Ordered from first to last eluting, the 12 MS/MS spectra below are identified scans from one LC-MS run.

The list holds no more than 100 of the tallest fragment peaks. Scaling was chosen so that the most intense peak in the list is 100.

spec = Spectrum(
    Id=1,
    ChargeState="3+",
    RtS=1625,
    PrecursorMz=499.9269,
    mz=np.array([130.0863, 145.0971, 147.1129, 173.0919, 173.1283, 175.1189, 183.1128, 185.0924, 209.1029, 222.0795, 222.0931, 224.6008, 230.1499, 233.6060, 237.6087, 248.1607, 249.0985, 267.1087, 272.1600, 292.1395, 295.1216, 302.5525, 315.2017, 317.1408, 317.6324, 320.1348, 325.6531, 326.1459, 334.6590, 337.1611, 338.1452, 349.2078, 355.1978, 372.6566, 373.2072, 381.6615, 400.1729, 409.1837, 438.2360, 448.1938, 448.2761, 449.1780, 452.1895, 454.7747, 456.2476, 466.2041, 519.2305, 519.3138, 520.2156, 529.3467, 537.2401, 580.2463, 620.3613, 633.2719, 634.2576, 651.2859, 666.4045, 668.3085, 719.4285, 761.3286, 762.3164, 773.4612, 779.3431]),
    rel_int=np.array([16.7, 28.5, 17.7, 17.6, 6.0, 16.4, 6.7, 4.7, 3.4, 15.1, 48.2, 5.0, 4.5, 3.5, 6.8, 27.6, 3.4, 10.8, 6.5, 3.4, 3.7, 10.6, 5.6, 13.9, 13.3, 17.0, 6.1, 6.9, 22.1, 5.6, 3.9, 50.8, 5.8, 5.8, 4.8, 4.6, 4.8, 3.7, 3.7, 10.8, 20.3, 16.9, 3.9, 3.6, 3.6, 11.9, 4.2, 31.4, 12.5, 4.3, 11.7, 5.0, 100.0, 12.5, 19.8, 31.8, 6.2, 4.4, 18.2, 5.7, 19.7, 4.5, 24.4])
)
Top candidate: QAHEANQVTAVTTK - confident
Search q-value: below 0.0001
Taxon: Cajanus cajan
Observed mass: 1496.759 Da
Fragment ions:
620.3613 y6
349.2078 y3
651.2859 b6
519.3138 y5
145.0971 int TA-28
248.1607 y2
779.3431 b7
448.2761 y4
634.2576 b6-17
762.3164 b7-17
719.4285 y7
147.1129 y1
173.0919 int TA
320.1348 b3-17
449.1780 b4-17
130.0863 y1-17
317.1408 b6-18^2+
317.6324 b6-17^2+
520.2156 b5-17
633.2719 b6-18
466.2041 b4
537.2401 b5
448.1938 b4-18
267.1087 int HE
326.1459 b6^2+
272.1600 int VTA
761.3286 b7-18
337.1611 b3
224.6008 b4-18^2+
373.2072 int TAVT
381.6615 b7-17^2+
230.1499 y2-18
519.2305 b5-18
452.1895 int HEAN
338.1452 int AHE
409.1837 int AHEA
233.6060 b4^2+
249.0985 int HE-18
209.1029 int AH

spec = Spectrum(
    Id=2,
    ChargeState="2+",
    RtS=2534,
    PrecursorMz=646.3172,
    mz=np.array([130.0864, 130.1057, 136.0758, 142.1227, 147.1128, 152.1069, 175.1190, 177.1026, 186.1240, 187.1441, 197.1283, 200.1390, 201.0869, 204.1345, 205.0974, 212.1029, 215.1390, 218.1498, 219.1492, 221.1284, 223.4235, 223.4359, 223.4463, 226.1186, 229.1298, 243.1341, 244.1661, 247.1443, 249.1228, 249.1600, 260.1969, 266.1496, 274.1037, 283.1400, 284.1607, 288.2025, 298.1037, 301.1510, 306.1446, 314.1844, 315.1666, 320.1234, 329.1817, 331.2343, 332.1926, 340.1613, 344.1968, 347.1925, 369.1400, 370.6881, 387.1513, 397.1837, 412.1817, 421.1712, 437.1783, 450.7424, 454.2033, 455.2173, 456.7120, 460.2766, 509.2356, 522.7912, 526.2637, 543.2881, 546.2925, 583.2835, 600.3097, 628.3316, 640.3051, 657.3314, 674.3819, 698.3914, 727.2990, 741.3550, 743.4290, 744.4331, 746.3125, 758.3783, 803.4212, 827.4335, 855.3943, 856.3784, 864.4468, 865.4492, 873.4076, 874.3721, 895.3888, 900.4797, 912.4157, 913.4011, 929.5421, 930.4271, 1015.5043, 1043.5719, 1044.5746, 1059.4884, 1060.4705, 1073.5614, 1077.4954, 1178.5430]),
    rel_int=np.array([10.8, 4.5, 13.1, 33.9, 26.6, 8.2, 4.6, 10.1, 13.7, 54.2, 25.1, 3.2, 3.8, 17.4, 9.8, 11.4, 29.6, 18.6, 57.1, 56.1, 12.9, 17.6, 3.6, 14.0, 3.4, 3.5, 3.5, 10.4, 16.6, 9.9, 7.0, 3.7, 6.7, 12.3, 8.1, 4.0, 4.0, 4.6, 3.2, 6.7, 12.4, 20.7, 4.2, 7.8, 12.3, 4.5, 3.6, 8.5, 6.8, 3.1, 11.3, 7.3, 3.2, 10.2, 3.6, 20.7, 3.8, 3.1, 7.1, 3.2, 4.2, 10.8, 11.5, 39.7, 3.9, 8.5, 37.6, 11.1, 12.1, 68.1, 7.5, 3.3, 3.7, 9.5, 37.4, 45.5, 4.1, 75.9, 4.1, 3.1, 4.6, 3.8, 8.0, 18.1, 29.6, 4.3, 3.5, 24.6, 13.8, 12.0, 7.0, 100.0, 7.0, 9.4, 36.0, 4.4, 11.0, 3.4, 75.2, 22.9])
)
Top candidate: ITFGDTGGPNQGK - confident
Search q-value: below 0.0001
Taxon: Cajanus cajan
Observed mass: 1290.620 Da
Fragment ions:
930.4271 y10
758.3783 y8
1077.4954 y11
657.3314 y7
221.1284 int TF-28
187.1441 a2
543.2881 y5
600.3097 y6
873.4076 y9
215.1390 b2
147.1128 y1
197.1283 b2-18
1178.5430 y12
320.1234 int FGD
204.1345 y2
249.1228 int TF
912.4157 y10-18
186.1240 y2-18
315.1666 y3-17
332.1926 y3
640.3051 y7-17
913.4011 y10-17
526.2637 y5-17
212.1029 int PN
1060.4705 y11-17
130.0864 y1-17
421.1712 int TFGD
177.1026 int FG-28
205.0974 int FG
741.3550 y8-17
583.2835 y6-17
397.1837 int GPNQ
456.7120 y10-18^2+
274.1037 int GDT
314.1844 y3-18
855.3943 y9-18
340.1613 int PNQ
1059.4884 y11-18
856.3784 y9-17
344.1968 b3-18
306.1446 int TFG
370.6881 y8-18^2+

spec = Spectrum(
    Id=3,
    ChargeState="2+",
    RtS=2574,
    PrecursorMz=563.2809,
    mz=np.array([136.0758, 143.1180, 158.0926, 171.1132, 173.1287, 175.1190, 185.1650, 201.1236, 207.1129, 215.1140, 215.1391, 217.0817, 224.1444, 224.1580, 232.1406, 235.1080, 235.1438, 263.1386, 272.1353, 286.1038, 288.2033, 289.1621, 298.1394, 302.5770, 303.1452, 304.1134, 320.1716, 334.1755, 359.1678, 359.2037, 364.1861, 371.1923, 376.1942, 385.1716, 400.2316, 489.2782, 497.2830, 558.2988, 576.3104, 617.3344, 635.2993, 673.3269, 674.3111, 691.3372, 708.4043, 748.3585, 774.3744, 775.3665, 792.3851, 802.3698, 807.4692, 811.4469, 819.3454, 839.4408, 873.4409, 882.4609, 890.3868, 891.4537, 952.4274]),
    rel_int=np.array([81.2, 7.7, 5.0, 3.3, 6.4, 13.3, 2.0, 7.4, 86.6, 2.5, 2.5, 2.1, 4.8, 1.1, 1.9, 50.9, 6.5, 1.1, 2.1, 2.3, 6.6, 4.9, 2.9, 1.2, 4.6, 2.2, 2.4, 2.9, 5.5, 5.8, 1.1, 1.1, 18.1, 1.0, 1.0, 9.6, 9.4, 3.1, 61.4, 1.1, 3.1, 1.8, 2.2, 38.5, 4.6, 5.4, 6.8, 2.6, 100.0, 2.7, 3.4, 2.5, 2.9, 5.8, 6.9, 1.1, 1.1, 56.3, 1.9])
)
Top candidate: AYVTDSLSGGR - confident
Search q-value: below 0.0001
Taxon: Cajanus cajan
Observed mass: 1124.547 Da
Fragment ions:
792.3851 y8
207.1129 a2
136.0758 Y immonium
576.3104 y6
891.4537 y9
235.1080 b2
691.3372 y7
376.1942 y4
175.1190 y1
489.2782 y5
201.1236 int VT
873.4409 y9-18
774.3744 y8-18
235.1438 int YV-28
173.1287 int VT-28
359.1678 y4-17
158.0926 y1-17
289.1621 y3
558.2988 y6-18
334.1755 b3
215.1140 y2-17
286.1038 int TDS-18
304.1134 int TDS
674.3111 y7-17
217.0817 int TD
272.1353 y3-17
232.1406 y2
673.3269 y7-18
263.1386 int YV
364.1861 int YVT

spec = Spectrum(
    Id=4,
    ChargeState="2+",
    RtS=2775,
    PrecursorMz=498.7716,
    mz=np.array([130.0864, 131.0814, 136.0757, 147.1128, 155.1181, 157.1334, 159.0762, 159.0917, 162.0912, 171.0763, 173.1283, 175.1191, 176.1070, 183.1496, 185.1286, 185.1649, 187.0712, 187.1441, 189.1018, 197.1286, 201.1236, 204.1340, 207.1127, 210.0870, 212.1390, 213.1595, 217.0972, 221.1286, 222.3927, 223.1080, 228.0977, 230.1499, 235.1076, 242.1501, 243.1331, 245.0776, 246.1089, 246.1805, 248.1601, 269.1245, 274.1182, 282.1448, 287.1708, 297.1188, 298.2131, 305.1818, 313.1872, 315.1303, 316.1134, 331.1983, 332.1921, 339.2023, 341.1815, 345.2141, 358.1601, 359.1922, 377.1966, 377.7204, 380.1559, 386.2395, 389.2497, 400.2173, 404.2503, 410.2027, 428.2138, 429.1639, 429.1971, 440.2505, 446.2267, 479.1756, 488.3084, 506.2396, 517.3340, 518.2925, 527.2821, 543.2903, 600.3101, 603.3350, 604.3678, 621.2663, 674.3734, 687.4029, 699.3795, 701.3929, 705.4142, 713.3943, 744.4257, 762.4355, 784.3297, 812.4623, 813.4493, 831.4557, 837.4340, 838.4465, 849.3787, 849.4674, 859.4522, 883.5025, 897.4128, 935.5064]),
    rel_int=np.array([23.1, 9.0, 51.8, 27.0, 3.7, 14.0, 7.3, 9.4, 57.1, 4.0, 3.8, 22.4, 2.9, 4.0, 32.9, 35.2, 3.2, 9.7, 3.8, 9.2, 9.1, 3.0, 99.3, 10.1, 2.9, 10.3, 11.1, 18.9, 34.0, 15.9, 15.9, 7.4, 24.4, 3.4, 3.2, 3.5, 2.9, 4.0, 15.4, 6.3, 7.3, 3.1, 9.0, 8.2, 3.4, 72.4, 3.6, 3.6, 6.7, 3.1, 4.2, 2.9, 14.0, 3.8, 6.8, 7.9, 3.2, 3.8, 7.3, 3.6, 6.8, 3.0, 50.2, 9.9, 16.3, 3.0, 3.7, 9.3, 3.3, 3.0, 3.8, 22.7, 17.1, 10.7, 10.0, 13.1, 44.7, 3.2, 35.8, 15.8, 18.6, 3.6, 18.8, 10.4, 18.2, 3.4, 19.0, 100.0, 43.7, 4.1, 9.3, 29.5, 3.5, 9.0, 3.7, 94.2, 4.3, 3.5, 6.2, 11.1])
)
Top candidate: FSGTSLVGTK - confident
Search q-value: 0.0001
Taxon: Cajanus cajan
Observed mass: 995.529 Da
Fragment ions:
762.4355 y8
207.1127 a2
849.4674 y9
305.1818 y3
404.2503 y4
604.3678 y6
185.1649 int LV-28
831.4557 y9-18
147.1128 y1
235.1076 b2
130.0864 y1-17
744.4257 y8-18
705.4142 y7
517.3340 y5
228.0977 int SGT-18
248.1601 y2
217.0972 b2-18
213.1595 int LV
201.1236 int SL
287.1708 y3-18
131.0814 int GT-28
359.1922 int GTSL
230.1499 y2-18
274.1182 b3-18
159.0762 int GT
173.1283 int SL-28
386.2395 y4-18
687.4029 y7-18
246.1089 int SGT

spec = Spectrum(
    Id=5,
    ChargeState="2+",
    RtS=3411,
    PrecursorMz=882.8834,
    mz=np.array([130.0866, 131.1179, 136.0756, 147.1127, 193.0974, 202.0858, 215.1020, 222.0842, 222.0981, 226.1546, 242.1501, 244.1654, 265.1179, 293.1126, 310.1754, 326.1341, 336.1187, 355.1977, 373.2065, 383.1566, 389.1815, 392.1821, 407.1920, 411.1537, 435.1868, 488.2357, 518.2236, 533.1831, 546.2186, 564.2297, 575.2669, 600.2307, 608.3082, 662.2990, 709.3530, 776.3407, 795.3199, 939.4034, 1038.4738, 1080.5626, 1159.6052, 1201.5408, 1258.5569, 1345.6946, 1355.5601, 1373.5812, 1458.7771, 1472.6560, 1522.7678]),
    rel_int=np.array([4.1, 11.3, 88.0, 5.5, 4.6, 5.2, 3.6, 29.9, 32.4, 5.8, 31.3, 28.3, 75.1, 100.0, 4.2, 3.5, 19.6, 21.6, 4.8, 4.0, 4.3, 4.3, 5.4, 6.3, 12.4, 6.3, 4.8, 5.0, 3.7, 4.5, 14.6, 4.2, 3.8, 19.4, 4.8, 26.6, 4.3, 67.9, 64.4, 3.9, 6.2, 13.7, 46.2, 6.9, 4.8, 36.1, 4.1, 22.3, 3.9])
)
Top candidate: YEVDGYVYNSSDEPK - confident
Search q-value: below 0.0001
Taxon: Cajanus cajan
Observed mass: 1763.752 Da
Fragment ions:
293.1126 b2
136.0756 Y immonium
265.1179 a2
939.4034 y8
1038.4738 y9
1258.5569 y11
1373.5812 y12
244.1654 y2
776.3407 y7
1472.6560 y13
355.1977 y3-18
336.1187 int DGY
662.2990 y6
575.2669 y5
1201.5408 y10
435.1868 int VDGY
488.2357 y4
226.1546 y2-18
147.1127 y1
373.2065 y3
564.2297 b5
392.1821 b3
130.0866 y1-17
546.2186 b5-18
215.1020 int VD

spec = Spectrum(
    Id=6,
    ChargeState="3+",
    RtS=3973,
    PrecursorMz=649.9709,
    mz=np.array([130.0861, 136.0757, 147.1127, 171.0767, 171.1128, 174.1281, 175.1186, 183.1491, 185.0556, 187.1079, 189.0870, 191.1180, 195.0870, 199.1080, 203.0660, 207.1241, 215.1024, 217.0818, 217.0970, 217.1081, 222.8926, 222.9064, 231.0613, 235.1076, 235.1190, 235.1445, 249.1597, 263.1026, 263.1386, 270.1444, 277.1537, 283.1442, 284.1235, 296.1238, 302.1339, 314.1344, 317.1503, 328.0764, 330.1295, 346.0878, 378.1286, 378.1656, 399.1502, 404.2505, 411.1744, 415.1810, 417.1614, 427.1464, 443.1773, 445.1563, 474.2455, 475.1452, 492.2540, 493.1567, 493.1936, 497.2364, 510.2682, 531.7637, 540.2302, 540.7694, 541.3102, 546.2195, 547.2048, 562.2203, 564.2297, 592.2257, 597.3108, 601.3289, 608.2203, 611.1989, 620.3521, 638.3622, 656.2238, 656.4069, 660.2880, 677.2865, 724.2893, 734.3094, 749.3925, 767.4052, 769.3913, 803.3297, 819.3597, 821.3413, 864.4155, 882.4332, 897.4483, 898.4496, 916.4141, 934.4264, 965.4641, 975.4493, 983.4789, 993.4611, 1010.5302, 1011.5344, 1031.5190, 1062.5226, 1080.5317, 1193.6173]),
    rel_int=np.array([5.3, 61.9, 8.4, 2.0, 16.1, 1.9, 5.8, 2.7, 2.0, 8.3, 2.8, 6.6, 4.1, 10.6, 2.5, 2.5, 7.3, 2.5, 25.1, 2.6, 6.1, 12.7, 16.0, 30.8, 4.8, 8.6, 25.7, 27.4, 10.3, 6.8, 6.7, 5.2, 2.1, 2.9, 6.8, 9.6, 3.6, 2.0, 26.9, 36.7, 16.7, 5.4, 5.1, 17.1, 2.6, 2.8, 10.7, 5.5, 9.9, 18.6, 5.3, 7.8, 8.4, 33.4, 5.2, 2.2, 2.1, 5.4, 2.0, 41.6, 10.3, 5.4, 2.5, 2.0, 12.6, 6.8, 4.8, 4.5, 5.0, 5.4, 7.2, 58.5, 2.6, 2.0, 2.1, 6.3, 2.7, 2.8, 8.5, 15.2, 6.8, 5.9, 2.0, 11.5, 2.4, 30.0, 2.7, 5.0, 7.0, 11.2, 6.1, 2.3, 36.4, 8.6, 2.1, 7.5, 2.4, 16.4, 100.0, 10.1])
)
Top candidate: FDDDVYLPTDEPHGSIK - confident
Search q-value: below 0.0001
Taxon: Cajanus cajan
Observed mass: 1946.891 Da
Fragment ions:
1080.5317 y10
136.0757 Y immonium
638.3622 y6
540.7694 y10^2+
346.0878 int DDD
983.4789 y9
493.1567 b4
235.1076 a2
882.4332 y8
263.1026 b2
330.1295 int DDV
249.1597 int YL-28
445.1563 int DDDV
404.2505 y4
378.1286 b3
1062.5226 y10-18
171.1128 int PT-28
231.0613 int DD
767.4052 y7
564.2297 a5
199.1080 int PT
263.1386 int VY
541.3102 y5
1193.6173 y11
443.1773 int PTDE
314.1344 int PTD
235.1445 int VY-28
749.3925 y7-18
147.1127 y1
492.2540 int PHGSI
187.1079 int DV-28
475.1452 b4-18
215.1024 int DV
620.3521 y6-18
592.2257 b5
277.1537 int YL
677.2865 int PTDEPH
965.4641 y9-18
531.7637 y10-18^2+
378.1656 int DVY
130.0861 y1-17
493.1936 int DDVY
235.1190 int PH
597.3108 y11^2+
195.0870 int HG
296.1238 int PTD-18
189.0870 int TD-28
217.0818 int TD
207.1241 int PH-28
203.0660 int DD-28
864.4155 y8-18
540.2302 int PTDEP

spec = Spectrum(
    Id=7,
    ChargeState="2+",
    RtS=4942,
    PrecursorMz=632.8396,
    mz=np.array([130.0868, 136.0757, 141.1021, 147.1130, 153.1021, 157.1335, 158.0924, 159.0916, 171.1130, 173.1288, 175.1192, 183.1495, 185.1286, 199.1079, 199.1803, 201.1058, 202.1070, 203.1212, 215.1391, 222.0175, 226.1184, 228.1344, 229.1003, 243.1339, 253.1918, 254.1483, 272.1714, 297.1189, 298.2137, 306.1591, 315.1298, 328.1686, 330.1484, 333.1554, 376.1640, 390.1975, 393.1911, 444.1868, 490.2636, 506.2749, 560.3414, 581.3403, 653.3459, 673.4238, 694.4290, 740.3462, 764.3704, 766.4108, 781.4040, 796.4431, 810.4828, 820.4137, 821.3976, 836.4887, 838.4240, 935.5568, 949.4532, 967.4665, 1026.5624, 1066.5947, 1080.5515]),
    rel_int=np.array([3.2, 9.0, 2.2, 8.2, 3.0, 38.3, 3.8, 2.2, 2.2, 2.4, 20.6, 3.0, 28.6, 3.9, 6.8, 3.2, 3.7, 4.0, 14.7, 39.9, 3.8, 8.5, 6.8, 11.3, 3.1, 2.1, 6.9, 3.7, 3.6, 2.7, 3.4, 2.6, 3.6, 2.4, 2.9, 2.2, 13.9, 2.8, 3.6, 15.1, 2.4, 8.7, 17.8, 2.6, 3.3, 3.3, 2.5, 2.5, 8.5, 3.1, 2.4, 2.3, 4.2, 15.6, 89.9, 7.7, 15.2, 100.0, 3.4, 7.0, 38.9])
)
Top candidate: ALIEGQFLSMR - confident
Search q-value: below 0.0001
Taxon: Cajanus cajan
Observed mass: 1263.665 Da
Fragment ions:
967.4665 y8
838.4240 y7
1080.5515 y9
157.1335 a2
185.1286 b2
175.1192 y1
653.3459 y5
949.4532 y8-18
506.2749 y4
215.1391 int IE-28
393.1911 y3
243.1339 int IE
781.4040 y6
821.3976 y7-17
158.0924 y1-17
297.1189 int EGQ-18
298.2137 b3
315.1298 int EGQ
376.1640 y3-17
306.1591 y2
764.3704 y6-17
333.1554 int GQF
820.4137 y7-18

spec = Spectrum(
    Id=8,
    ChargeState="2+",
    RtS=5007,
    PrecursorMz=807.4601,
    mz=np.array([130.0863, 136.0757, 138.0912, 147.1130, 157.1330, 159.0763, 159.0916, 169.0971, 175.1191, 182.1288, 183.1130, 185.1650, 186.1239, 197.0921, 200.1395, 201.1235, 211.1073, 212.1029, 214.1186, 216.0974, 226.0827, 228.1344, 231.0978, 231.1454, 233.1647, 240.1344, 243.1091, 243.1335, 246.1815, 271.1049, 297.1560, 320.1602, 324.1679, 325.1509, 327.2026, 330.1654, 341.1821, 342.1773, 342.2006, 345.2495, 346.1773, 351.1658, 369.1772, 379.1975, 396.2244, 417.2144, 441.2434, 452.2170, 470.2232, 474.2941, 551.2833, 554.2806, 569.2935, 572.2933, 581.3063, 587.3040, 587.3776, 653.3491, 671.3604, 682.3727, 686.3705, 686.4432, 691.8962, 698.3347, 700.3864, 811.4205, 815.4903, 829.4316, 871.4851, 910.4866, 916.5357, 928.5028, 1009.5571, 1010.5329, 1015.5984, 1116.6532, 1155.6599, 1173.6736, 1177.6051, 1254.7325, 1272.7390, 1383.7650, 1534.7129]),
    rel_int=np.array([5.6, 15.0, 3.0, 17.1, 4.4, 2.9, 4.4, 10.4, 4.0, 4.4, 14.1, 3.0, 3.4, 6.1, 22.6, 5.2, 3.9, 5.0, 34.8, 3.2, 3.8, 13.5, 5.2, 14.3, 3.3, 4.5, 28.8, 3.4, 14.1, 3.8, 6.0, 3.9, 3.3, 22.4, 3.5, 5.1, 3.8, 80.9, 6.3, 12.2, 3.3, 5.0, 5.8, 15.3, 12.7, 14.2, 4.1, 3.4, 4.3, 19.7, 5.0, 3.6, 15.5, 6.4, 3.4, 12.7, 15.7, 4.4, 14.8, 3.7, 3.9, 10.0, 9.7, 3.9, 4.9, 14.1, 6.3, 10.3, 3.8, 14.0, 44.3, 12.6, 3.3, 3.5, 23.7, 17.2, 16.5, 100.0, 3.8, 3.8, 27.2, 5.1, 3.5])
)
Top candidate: VNQVGTVTEVIEVVK - confident
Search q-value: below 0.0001
Taxon: Cajanus cajan
Observed mass: 1612.906 Da
Fragment ions:
1173.6736 y11
342.1773 b3
916.5357 y8
214.1186 b2
243.1091 int NQ
1272.7390 y12
1015.5984 y9
200.1395 int QV-28
325.1509 b3-17
474.2941 y4
1116.6532 y10
147.1130 y1
1155.6599 y11-18
587.3776 y5
246.1815 y2
183.1130 int TV-18
228.1344 int QV
345.2495 y3
686.4432 y6
691.8962 y13-18^2+
342.2006 int EVI
815.4903 y7
197.0921 b2-17
130.0863 y1-17
231.0978 int TE
201.1235 int TV
1383.7650 y13-17
330.1654 int VTE
441.2434 b4
1254.7325 y12-18
186.1239 a2
581.3063 b6-18
243.1335 int IE
324.1679 b3-18
159.0763 int GT

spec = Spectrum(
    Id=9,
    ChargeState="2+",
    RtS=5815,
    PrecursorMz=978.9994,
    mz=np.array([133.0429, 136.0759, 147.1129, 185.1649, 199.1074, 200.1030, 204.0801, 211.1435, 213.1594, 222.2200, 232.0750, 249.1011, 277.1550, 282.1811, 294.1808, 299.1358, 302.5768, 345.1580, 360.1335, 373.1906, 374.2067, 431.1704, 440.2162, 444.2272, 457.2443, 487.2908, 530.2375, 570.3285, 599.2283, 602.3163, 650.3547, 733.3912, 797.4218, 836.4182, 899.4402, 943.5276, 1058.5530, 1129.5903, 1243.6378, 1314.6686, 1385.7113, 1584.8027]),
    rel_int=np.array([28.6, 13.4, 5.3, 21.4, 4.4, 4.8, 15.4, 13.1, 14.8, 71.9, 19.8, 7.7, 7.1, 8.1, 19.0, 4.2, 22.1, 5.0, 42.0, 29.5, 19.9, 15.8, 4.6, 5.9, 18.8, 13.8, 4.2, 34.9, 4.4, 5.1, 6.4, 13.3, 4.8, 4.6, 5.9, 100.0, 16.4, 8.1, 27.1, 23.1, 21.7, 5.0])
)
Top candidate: LVC[Carbamidomethyl]AQAANADPLYLYFK - confident
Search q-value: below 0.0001
Taxon: Cajanus cajan
Observed mass: 1955.984 Da
Fragment ions:
943.5276 y7
360.1335 int C[Carbamidomethyl]AQ
570.3285 y4
373.1906 b3
133.0429 C(cam) immonium
1243.6378 y10
1314.6686 y11
1385.7113 y12
185.1649 a2
374.2067 int PLY
232.0750 int C[Carbamidomethyl]A
294.1808 y2
457.2443 y3
1058.5530 y8
431.1704 int C[Carbamidomethyl]AQA
204.0801 int C[Carbamidomethyl]A-28
213.1594 b2
487.2908 int PLYL
136.0759 Y immonium
733.3912 y5
211.1435 int PL
1129.5903 y9
277.1550 y2-17
650.3547 int PLYLY
899.4402 b9
444.2272 b4
147.1129 y1
1584.8027 y14
797.4218 int PLYLYF
200.1030 int AQ
440.2162 y3-17

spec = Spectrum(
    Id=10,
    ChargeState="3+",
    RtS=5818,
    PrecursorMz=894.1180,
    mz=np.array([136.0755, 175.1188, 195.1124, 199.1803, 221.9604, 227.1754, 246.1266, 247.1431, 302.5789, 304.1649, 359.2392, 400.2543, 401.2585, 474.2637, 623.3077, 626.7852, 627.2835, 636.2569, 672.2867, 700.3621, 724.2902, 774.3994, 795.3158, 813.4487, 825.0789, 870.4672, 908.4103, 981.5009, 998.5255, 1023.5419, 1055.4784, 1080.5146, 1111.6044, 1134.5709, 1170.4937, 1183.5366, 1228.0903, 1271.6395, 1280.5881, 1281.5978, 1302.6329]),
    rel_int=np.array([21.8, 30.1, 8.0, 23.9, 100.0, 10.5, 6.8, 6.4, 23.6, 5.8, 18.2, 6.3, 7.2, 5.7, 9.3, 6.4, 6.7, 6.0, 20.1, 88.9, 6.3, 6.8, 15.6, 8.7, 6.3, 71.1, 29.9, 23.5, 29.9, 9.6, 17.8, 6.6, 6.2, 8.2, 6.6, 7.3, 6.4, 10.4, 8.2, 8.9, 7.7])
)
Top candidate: ILPADSEHSAIFQC[Carbamidomethyl]IQGLPEDALR - fairly confident
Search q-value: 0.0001
Taxon: Cajanus cajan
Observed mass: 2679.332 Da
Fragment ions:
700.3621 y6
870.4672 y8
175.1188 y1
998.5255 y9
199.1803 a2
981.5009 y9-17
359.2392 y3
227.1754 b2
1271.6395 y11
813.4487 y7
1134.5709 b11
1111.6044 y10
474.2637 y4

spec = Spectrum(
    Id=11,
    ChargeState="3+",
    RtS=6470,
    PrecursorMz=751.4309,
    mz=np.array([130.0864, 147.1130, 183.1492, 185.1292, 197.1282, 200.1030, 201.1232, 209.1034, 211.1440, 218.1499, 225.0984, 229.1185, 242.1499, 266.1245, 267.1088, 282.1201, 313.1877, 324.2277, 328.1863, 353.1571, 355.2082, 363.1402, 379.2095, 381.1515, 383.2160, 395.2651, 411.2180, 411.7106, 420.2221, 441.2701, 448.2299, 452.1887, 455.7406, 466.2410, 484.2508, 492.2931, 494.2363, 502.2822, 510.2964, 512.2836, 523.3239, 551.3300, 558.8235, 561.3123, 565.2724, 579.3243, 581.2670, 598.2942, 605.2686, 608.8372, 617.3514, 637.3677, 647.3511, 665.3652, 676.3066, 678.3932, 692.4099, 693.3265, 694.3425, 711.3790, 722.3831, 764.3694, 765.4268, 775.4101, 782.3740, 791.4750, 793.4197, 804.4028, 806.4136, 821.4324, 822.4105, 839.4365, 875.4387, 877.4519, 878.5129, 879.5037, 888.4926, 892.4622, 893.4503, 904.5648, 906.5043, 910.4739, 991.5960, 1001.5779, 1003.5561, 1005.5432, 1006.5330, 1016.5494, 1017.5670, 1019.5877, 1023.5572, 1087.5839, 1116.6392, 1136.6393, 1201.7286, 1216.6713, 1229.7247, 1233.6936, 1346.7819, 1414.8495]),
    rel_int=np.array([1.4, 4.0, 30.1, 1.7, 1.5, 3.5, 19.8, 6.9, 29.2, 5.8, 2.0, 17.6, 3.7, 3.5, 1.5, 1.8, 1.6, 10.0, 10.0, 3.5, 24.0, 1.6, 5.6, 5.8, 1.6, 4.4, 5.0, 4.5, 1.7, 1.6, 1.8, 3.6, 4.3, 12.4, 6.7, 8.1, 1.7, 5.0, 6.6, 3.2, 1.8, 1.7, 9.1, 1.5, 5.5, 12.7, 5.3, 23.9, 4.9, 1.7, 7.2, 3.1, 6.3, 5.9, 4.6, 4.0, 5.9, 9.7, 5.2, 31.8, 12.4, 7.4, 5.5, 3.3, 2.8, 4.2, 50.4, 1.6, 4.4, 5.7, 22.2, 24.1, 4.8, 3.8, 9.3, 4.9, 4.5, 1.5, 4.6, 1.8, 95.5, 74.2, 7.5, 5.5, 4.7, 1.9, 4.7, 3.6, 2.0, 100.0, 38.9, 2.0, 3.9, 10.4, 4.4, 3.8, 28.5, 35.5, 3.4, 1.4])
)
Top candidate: DLVLSHGALLPLLAQLNEHAK - confident
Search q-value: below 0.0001
Taxon: Cajanus cajan
Observed mass: 2251.271 Da
Fragment ions:
1019.5877 b10
906.5043 b9
910.4739 y8
793.4197 b8
1023.5572 y9
1233.6936 y11
711.3790 y6
183.1492 int LP-28
211.1440 int LP
1229.7247 b12
839.4365 y7
355.2082 y3
598.2942 y5
822.4105 y7-17
201.1232 a2
229.1185 b2
466.2410 y4-18
722.3831 b7
1136.6393 y10
328.1863 b3
324.2277 int LLP
878.5129 a9
558.8235 b11^2+
991.5960 a10
617.3514 y11^2+
209.1034 int HA
484.2508 y4
510.2964 b10^2+
647.3511 b6-18
665.3652 b6
381.1515 int NEH
218.1499 y2
821.4324 y7-18
379.2095 int HGAL
1001.5779 b10-18
765.4268 a8
581.2670 y5-17
411.2180 y7-18^2+
1006.5330 y9-17
893.4503 y8-17
411.7106 y7-17^2+
888.4926 b9-18
1201.7286 a12
395.2651 int ALLP
455.7406 y8^2+
147.1130 y1
1116.6392 b11
1216.6713 y11-17
242.1499 int QL
452.1887 int NEHA
200.1030 int AQ
266.1245 int HGA
353.1571 int SHGA
1346.7819 y12
775.4101 b8-18
512.2836 y9^2+
637.3677 a6
225.0984 int SH
1005.5432 y9-18
523.3239 int PLLAQ
282.1201 int SHG
494.2363 int LNEH
185.1292 int AL
420.2221 y7^2+
608.8372 y11-17^2+
363.1402 int NEH-18
441.2701 b4
313.1877 int LAQ
267.1088 int EH
892.4622 y8-18
130.0864 y1-17

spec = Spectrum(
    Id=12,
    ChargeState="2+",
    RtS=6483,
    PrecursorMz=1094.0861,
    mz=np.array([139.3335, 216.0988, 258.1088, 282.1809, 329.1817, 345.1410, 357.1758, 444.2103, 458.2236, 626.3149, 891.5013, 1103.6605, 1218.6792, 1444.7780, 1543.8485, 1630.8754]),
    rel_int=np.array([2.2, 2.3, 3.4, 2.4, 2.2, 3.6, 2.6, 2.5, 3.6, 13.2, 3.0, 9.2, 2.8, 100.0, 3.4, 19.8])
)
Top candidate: LSQEVSVPEDLVQIQAYLR - fairly confident
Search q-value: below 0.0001
Taxon: Cajanus cajan
Observed mass: 2186.158 Da
Fragment ions:
1444.7780 y12
1630.8754 y14
626.3149 b6-18
1103.6605 y9
458.2236 b4
345.1410 int SQE
258.1088 int QE
1543.8485 y13
891.5013 y7
1218.6792 y10
357.1758 int QEV
444.2103 int SQEV
216.0988 int SQ
329.1817 b3

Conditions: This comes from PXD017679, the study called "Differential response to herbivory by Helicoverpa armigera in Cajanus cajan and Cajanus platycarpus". Sample organism: Cajanus cajan. Conditions of this sample: material: leaf. The proteins had been digested by trypsin. Instrument = Q Exactive HF.